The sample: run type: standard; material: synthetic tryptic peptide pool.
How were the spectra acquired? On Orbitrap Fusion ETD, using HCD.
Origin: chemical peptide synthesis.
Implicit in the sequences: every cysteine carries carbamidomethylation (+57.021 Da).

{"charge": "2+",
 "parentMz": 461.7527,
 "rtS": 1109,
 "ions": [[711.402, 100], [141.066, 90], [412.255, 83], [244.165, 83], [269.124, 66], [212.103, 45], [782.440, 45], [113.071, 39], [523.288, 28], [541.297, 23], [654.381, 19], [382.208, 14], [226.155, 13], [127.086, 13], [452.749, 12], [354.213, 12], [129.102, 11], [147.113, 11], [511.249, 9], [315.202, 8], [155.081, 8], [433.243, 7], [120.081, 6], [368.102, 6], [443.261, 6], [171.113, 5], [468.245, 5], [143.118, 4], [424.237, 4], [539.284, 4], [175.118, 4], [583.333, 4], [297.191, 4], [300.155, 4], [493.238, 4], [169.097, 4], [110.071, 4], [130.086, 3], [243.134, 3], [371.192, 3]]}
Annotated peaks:
147.113  y1 +K
244.165  y2 +P
315.202  y3 +A
412.255  y4 +P
541.297  y5 +E
654.381  y6 +L
711.402  y7 +G
782.440  y8 +A
141.066  b2 +[Delta:H(2)C(2)]-GG
212.103  b3 +A
269.124  b4 +G
382.208  b5 +L
511.249  b6 +E
129.102  y1-H2O
130.086  y1-NH3
226.155  y2-H2O
297.191  y3-H2O
523.288  y5-H2O
493.238  b6-H2O
113.071  a2
354.213  a5
452.749  precursor-H2O++
143.118  int GL-CO
169.097  int PA
171.113  int GL
243.134  int LE
300.155  int GLE
371.192  int AGLE
Ranking:
- [Delta:H(2)C(2)]-GGAGLEPAPK, 90%
Modifications: an acetaldehyde adduct on the N-terminus; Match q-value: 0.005; Neutral mass: 921.491 Da; Residues the ladder does not order: G1-G2